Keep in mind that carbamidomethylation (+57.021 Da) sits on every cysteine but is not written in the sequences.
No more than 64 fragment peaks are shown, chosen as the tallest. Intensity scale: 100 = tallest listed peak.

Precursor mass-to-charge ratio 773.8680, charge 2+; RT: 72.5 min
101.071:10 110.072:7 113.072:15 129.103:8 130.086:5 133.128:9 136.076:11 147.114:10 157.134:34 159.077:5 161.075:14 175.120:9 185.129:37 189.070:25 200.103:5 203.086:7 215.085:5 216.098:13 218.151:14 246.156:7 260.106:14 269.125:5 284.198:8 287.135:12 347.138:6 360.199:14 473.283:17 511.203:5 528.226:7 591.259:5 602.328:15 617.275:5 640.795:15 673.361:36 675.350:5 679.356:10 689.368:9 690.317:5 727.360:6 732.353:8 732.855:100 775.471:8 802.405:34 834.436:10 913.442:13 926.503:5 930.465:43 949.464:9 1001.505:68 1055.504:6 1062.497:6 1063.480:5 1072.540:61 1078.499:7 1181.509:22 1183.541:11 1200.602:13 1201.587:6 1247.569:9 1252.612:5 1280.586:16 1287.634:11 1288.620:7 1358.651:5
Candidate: GMASQAAQEAEINAR (99%)
Mods: none
Formula: C61H103N21O24S
Mass error: +0.6 ppm
Explained intensity: 51%
Protein match: Laminin subunit gamma-1 (LAMC1, P11047)
Residues: 1490-1504
Protein's organism: Homo sapiens
Neutral mass: 1545.721 Da
Stretches of unproven order: G1-M2
Ion assignments:
  175.120 y1
  246.156 y2
  360.199 y3
  473.283 y4
  602.328 y5
  673.361 y6
  802.405 y7
  930.465 y8
  1001.505 y9
  1072.540 y10
  1200.602 y11
  1287.634 y12
  1358.651 y13
  189.070 b2
  260.106 b3
  347.138 b4
  617.275 b7
  913.442 y8-NH3
  1055.504 y10-NH3
  528.226 b6-H2O
  161.075 a2
  159.077 internal AS
  200.103 internal QA
  203.086 internal MA
  216.098 internal SQ
  269.125 internal ASQ-H2O
  287.135 internal ASQ
  101.071 immonium Q

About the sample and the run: Sample: Homo sapiens. Sample details: material: cultured cells; method: SILAC triplex (light, medium, heavy), Q Exactive HCD DDA; mixed cell types: embryonic stem cells, embryonic stem cell-derived MSC, bone marrow-derived MSC; extract: chromatin-bound protein fraction; fraction: 2. Ions fragmented via HCD.